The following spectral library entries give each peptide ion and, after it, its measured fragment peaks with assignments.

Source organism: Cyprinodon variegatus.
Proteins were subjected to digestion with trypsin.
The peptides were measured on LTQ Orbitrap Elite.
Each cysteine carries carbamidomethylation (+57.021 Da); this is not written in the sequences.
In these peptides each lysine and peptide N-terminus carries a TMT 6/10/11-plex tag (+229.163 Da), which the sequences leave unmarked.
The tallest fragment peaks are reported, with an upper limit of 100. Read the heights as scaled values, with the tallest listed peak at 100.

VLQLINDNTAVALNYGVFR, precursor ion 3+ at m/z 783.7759
103.857 7
106.936 7
110.039 6
120.081 15 immonium F
132.339 6
136.153 8
141.338 8
141.496 6
148.665 6
149.525 9
165.414 7
167.259 6
171.113 7 int. AV
175.119 12 y_1
183.716 8
185.129 7 int. AL
197.127 6
198.087 8
199.180 8
202.082 7 int. ND-CO
206.141 9
228.134 9 int. IN
230.077 8 int. ND
230.170 19 intact tag
240.217 9
253.241 14
255.249 10
257.255 12
274.706 10
278.114 16 int. NY
278.283 8
281.685 7
285.693 7
305.161 16 y_2-NH3
329.238 28 b_1
335.134 9 int. NYG
366.755 7
375.108 8
416.273 8
427.522 7
429.088 11
442.322 41 b_2
570.380 100 b_3
590.407 9
638.889 8
657.383 9
683.466 87 b_4
703.715 9
755.297 9
755.378 18 y_6
789.474 11
796.545 30 b_5
803.840 7
830.086 9
868.465 14 y_7
890.408 9
925.384 10
939.499 33 y_8
950.830 10
952.951 11
997.635 11
999.097 11
1006.597 10
1020.530 10
1026.609 14
1038.566 12 y_9
1065.718 11
1115.350 11
1194.346 10
1329.019 11
1344.684 11
1364.865 11
1481.750 13
1518.711 15
1729.212 14
1927.663 16
Match confidence: secure, 99%

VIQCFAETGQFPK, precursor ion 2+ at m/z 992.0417
102.128 6
102.370 7
107.674 7
110.489 7
111.016 7
113.162 7
122.843 8
125.093 7
132.034 6
139.945 7
146.805 7
149.815 6
150.062 7
160.507 7
172.778 7
182.045 7
185.396 9
211.223 7
224.673 7
230.170 88 intact tag
236.854 7
251.248 86
255.054 7
255.248 100
255.261 67
257.255 34
257.267 22
261.268 28
265.687 10
296.135 10
301.244 30 a_1
316.572 8
318.282 8
319.263 8
329.239 60 b_1
357.030 9
376.274 8 y_1
429.086 26
442.321 26 b_2
460.592 10
473.328 38 y_2
528.704 9
531.168 8
539.160 8
568.440 10
570.379 26 b_3
593.716 8
620.395 19 y_3
683.338 9
730.413 18 b_4
747.652 9
747.724 12
747.979 11
805.463 11 y_5
849.488 14
862.847 11
877.475 9 b_5
879.762 10
1010.256 11
1022.593 12
1079.451 12
1097.436 16
1165.808 16
1222.251 12
1230.929 11
1235.605 16
1293.510 11
1374.458 13
1435.684 12
1441.828 13
1483.028 13
1484.416 14
1494.905 11
1569.760 13
1673.311 15
1684.264 15
1734.855 18
1795.847 15
1799.972 17
1888.061 17
1978.777 19
Match confidence: secure, 99%

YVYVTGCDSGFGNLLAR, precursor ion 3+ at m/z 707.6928
120.081 32 immonium F
133.043 15 immonium C(cam)
136.076 20 immonium Y
159.076 5 int. TG
172.072 6 int. GN
173.149 7
175.119 25 y_1
176.102 4
181.053 3
183.114 3
185.056 5
186.153 5
190.065 3 int. GC-CO
194.648 3
199.180 4
205.098 4 int. GF
212.467 3
217.023 3
218.059 5 int. GC
224.253 3
228.099 3
229.130 4 y_2-NH3
230.060 4
230.170 56 intact tag
235.543 3
239.751 3
242.077 4
246.156 7 y_2
251.248 37
255.248 65
255.261 38
257.255 19
257.268 15
261.269 14
265.633 4
276.065 5 int. CD
285.156 5 int. GNL
309.156 3
319.141 6 int. FGN
324.299 3
327.088 3
341.282 3
348.851 3
353.197 6
359.240 3 y_3
365.237 12 a_1
376.276 14
377.239 9
393.234 41 b_1
415.287 3
429.088 7
445.763 4
464.308 13 a_2
470.520 3
484.032 3
489.361 3
492.302 51 b_2
499.177 4
520.819 3
524.307 13
545.310 6
562.354 22
566.697 3
586.364 4 y_5
627.370 12 a_3
628.385 4
643.388 41 y_6
655.365 100 b_3
662.722 4
699.137 3
726.438 6 a_4
754.434 38 b_4
789.511 4
790.456 12 y_7
821.455 4
837.462 4
847.478 20 y_8
852.440 5
859.022 4
903.963 4
912.498 7 b_6
934.510 29 y_9
1011.297 4
1038.560 4
1047.805 5
1049.535 12 y_10
1075.131 4
1094.174 5
1158.783 6
1239.618 8
1244.379 5
1258.656 8
1266.583 7 y_12
1267.561 7
1279.284 5
1417.079 5
1423.841 5
1436.687 6
1559.319 5
1938.327 7
Match confidence: secure, 99%

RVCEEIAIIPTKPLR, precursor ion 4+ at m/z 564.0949
102.055 7 immonium E
112.112 4
120.081 9
157.134 6
175.119 20 y_1
193.641 6 b_1 2+
230.170 46 intact tag
248.181 6
251.248 31
253.242 37
255.249 53
255.261 31
257.256 32
257.268 19
259.262 16
259.275 13
373.714 7
376.278 6
383.743 12
385.258 7 y_3
387.712 8 b_4 2+
398.813 5
429.088 33
468.316 8 b_2-NH3
471.311 7
487.308 7
508.285 8
509.774 2
510.283 5
528.369 5
542.387 6
556.363 10 int. PTK
600.835 7 b_8 2+
615.520 6
619.416 9 y_9 2+
628.344 6 b_3-NH3
687.401 5
766.481 6
783.487 9
785.501 5
875.464 34 a_5
886.425 8 b_5-NH3
903.457 23 b_5
940.612 52 y_6
958.448 6
1016.539 52 b_6
1059.578 7 a_7
1082.698 8
1087.572 100 b_7
1201.653 6
1391.776 7
1656.980 7
1718.837 9
1968.513 8
Match confidence: secure, 99%